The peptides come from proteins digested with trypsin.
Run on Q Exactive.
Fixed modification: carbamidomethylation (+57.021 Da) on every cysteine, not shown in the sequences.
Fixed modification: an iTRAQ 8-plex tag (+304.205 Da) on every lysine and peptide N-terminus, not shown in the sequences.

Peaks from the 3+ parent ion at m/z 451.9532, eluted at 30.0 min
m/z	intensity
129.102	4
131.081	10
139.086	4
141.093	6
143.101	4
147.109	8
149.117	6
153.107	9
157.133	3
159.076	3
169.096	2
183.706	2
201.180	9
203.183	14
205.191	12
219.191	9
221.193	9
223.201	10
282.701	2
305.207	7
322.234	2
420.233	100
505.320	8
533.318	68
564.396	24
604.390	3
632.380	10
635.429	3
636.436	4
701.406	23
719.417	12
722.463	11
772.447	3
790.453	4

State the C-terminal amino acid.
K, lysine.

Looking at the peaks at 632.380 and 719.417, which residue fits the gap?
Observed 87.037, residue mass 87.032, matched to serine (S).

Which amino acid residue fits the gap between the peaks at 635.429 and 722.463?
A difference of 87.034 is observed; it matches serine (S), residue mass 87.032.

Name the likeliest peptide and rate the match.
DLVSALK
Estimated confidence: 90%

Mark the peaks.
131.081,internal SA-CO
159.076,internal SA
282.701,y(2)++
305.207,cleaved tag
420.233,b(1)
505.320,a(2)
533.318,b(2)
564.396,y(2)
604.390,a(3)
632.380,b(3)
635.429,y(3)
701.406,b(4)-H2O
719.417,b(4)
722.463,y(4)
772.447,b(5)-H2O
790.453,b(5)

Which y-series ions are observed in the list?
y2, y3 and y4.

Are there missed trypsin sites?
No missed sites.

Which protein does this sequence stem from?
Annexin (A0A9E8K439), residues 81 to 87.